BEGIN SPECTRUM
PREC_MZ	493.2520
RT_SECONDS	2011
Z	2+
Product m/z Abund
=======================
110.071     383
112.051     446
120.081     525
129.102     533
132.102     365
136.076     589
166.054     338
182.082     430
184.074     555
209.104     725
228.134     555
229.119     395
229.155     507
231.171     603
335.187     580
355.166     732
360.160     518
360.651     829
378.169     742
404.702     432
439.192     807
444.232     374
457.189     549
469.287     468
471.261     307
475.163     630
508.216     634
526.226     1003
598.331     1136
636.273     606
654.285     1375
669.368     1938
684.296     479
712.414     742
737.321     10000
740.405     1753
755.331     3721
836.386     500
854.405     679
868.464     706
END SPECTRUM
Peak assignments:
y1 +L: 132.102
y2 +V: 231.171
b2 +HA: 209.104
b4 +TE: 439.192
b5 +S: 526.226
b6 +Q: 654.285
b7 +T: 755.331
b7++: 378.169
b8 +V: 854.405
b5-H2O: 508.216
b6-H2O: 636.273
b7-H2O: 737.321
b8-H2O: 836.386
immonium H: 110.071
Proposed sequence: HATESQTVL (prob. 99%)
Modifications: none
Elemental formula: C41H68N12O16
Monoisotopic mass: 984.4876 Da
Precursor mass error: +1.8 ppm
Share of listed intensity explained: 57%
Bond coverage: 6 of 8
Taxon: Homo sapiens
Neutral mass: 984.489 Da

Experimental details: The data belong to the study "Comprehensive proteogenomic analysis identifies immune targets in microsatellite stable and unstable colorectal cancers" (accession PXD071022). The sample originates from Homo sapiens. The sample: material: primary tumor tissue (rectum); clinical group: rectum adenocarcinoma; extract: HLA class I peptides (W6/32 immunoprecipitation). Measurement was carried out with no protease digestion. Acquired on Orbitrap Ascend.